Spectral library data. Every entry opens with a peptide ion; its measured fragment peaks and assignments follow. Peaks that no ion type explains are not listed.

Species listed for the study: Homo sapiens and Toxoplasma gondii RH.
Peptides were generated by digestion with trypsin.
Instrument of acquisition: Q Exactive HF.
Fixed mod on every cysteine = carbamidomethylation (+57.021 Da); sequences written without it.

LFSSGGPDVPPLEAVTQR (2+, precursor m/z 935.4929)
(505.786 50) [y9²⁺];(574.336 26) [y5];(607.343 11) [int(PPLEAV)];(703.372 13) [y6];(816.462 13) [y7];(842.403 16) [b9-H2O]
(870.431 19) [y17-NH3²⁺];(913.513 96) [y8];(993.538 177) [y9-NH3];(1010.564 999) [y9];(1109.631 117) [y10];(1321.711 161) [y12]
(1378.737 122) [y13];(1435.753 76) [y14]
Confidence: high

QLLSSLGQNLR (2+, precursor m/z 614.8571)
(175.119 48) [y1];(214.156 55) [a2];(224.140 36) [b2-H2O];(242.150 27) [b2];(288.204 28) [y2];(338.209 33) [b3-NH3]
(355.235 33) [b3];(402.249 19) [y3];(513.282 29) [y4-NH3];(587.329 257) [y5];(605.852 59) [prec-H2O²⁺];(700.411 194) [y6]
(787.446 340) [y7];(874.476 965) [y8];(969.545 73) [y9-H2O];(987.561 999) [y9]
Confidence: high